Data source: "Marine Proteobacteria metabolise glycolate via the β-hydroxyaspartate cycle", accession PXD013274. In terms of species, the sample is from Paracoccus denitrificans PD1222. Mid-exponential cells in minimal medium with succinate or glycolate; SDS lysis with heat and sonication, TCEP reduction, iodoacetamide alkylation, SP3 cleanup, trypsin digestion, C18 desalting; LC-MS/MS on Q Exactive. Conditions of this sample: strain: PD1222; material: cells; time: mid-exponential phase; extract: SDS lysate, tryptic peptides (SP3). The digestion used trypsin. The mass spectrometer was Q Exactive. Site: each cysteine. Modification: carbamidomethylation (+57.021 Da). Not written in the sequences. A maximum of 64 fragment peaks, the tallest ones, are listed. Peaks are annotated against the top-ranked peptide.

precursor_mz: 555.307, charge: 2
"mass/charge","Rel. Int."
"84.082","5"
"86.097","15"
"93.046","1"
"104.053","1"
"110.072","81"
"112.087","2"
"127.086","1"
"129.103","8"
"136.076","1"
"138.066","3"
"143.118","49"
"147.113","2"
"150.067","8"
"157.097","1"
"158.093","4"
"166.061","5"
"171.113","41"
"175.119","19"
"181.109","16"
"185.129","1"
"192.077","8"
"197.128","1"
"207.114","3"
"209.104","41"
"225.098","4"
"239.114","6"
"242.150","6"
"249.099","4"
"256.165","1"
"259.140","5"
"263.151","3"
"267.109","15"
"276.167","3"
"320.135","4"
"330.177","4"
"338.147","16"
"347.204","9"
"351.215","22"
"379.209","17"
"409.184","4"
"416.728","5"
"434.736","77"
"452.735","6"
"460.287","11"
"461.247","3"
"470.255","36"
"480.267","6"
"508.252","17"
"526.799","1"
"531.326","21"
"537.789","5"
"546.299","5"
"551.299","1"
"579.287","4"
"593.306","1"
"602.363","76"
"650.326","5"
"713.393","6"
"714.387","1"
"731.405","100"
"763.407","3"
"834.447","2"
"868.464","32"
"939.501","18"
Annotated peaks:
731.405 y7+
110.072 Imm-H
434.736 y8++
602.363 y6+
143.118 a2+
209.104 internal AH
171.113 b2+
470.255 y9++
868.464 y8+
351.215 a4+
531.326 y5+
175.119 y1+
939.501 y9+
379.209 b4+
508.252 b5+
181.109 internal AH-CO
338.147 internal AHE
267.109 internal HE
86.097 Imm-L/I
460.287 y4+
347.204 y3+
239.114 internal HE-CO
713.393 y7-H2O+
242.150 b3+
650.326 b7+
259.140 y2-NH3+
546.299 p-H2O++
320.135 internal AHE-H2O
249.099 internal HE-H2O
579.287 b6+
158.093 y1-NH3+
409.184 internal AHEA
330.177 y3-NH3+
276.167 y2+
763.407 b8+
461.247 y9-H2O++
112.087 Imm-R-NH3
834.447 b9+
256.165 internal AAL
526.799 y10++
185.129 internal IA
Candidate: GIAHEAALATR [very high, 99%]
Modifications: none | Formula: C47H80N16O15 | Calculated monoisotopic mass: 1108.5989 Da | Matched intensity: 91% | Protein match: GCN5-related N-acetyltransferase (Pden_3879, A1B8V1) | Protein positions: 109-119 | Protein's organism: Paracoccus denitrificans | Order taken from the database: none